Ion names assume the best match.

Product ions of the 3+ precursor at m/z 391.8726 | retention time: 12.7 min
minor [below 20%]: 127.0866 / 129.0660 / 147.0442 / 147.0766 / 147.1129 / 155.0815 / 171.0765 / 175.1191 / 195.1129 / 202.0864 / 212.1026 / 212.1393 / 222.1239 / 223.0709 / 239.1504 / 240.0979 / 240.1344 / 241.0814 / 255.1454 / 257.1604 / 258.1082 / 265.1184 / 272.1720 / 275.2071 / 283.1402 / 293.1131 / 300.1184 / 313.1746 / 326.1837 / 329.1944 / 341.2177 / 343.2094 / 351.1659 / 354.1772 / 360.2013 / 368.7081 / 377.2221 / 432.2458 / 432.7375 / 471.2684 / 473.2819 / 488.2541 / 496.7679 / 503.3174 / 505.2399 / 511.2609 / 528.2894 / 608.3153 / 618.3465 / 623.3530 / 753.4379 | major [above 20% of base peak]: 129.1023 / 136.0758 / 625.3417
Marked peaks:
y1 +R	175.12
y2 +P	272.17
y3 +A	343.21
y4 +Q	471.27
y5 +G	528.29
y6 +P	625.34
y6^2	313.17
y7 +K	753.44
y7^2	377.22
b2 +YQ[+0.9840]	293.11
y2-17	255.15
y3-17	326.18
y5-17	511.26
y6-17	608.32
y7-17^2	368.71
y8-17^2	432.74
a2	265.12
int. PG-28	127.09
int. PG	155.08
int. QK	257.16
int. Q[+0.9840]Q	258.11
int. PGQ	283.14
int. PGQA	354.18
immonium Y	136.08
Ranked matches:
#1 YQ[+0.9840]QKPGQAPR - 95%
Modifications: deamidation on Q2 | Chemical formula: C51H80N16O16 | Residues whose order the peaks leave open: Y1-Q2

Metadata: Taxonomy: Homo sapiens. How were the ions fragmented? By HCD.